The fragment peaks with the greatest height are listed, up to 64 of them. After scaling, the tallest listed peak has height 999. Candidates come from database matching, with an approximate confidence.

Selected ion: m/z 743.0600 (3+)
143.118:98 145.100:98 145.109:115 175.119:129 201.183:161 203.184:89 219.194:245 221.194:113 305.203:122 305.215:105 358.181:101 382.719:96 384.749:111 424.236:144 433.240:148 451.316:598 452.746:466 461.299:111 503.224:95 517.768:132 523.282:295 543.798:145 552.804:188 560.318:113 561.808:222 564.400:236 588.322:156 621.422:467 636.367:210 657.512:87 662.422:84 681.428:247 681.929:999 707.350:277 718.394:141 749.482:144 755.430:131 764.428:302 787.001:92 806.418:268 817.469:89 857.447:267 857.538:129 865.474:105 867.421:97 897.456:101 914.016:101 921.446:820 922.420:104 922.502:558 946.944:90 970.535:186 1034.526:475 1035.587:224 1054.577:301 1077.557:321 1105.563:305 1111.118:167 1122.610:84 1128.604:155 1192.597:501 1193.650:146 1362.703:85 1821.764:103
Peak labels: 175.119 is y1 +R; 560.318 is y5; 707.350 is y6 +M(+15.99); 806.418 is y7 +V; 921.446 is y8 +D; 1034.526 is y9 +I; 517.768 is y9++; 1105.563 is y10 +A; 1192.597 is y11 +S; 1362.703 is y13 +GI; 523.282 is b2 +(+304.21)-AM(+15.99); 636.367 is b3 +I; 764.428 is b4 +Q; 865.474 is b5 +T; 922.502 is b6 +G; 1035.587 is b7 +I; 1122.610 is b8 +S; 1193.650 is b9 +A; 857.447 is y8-CH4SO; 970.535 is y9-CH4SO; 1128.604 is y11-CH4SO; 305.215 is intact tag
Matches: {"(+304.21)-AM(+15.99)IQTGISAIDVM(+15.99)NSIAR": 0.99}
Modified residues: an iTRAQ 8-plex tag on the N-terminus, oxidation on M2 and oxidation on M13; Elemental formula: C86[13C]7H163N26[15N]O31S2; Error: -3.3 ppm; Bond coverage: 13 of 17; Observed mass: 2226.158 Da; Residues whose order the peaks leave open: A1-M2, N14-A17

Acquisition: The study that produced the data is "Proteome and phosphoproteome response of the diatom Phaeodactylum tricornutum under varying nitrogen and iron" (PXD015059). The sample is from Phaeodactylum tricornutum. The spectra were recorded on LTQ Orbitrap Velos.